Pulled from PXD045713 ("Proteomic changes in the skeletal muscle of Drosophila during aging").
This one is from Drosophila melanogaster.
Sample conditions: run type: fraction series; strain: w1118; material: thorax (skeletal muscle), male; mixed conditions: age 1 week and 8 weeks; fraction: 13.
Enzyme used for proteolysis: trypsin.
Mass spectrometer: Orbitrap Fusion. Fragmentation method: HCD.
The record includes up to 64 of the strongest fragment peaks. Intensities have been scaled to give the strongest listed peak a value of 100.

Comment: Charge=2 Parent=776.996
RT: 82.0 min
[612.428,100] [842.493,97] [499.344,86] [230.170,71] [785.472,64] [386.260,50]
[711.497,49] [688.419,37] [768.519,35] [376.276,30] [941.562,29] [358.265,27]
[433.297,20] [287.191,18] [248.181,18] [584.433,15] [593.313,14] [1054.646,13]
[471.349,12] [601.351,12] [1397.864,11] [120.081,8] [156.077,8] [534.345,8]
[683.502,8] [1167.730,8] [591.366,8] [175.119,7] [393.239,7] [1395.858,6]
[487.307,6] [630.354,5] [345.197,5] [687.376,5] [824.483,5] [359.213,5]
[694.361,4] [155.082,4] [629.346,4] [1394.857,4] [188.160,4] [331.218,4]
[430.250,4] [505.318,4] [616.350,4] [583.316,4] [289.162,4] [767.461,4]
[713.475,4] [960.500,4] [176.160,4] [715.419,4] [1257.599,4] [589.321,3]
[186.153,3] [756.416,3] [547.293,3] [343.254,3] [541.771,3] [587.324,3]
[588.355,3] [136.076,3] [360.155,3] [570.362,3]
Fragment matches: y1 (376.276) | y2 (433.297) | y3 (534.345) | y4 (591.366) | y5 (688.419) | y6 (785.472) | y6^2 (393.239) | y7 (842.493) | y8 (941.562) | y9 (1054.646) | y10 (1167.730) | b1 (287.191) | b2 (386.260) | b3 (499.344) | b4 (612.428) | b5 (711.497) | b6 (768.519) | y6-H2O (767.461) | y7-H2O (824.483) | a2 (358.265) | a3 (471.349) | a4 (584.433) | a5 (683.502) | internal GP (155.082) | whole tag (230.170)
Candidate: [TMT6plex]-GVLLVGPPGTGK[TMT6plex] (prob. 0.99)
Modifications: a TMT 6/10/11-plex tag on the N-terminus and a TMT 6/10/11-plex tag on K12
Calculated mass: 1551.9754 Da
Intensity explained: 80%
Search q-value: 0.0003
From protein: ATP-dependent zinc metalloprotease YME1L (YME1L, F3YDF1)
Neutral mass: 1551.977 Da
Order not fixed by the main ion series: none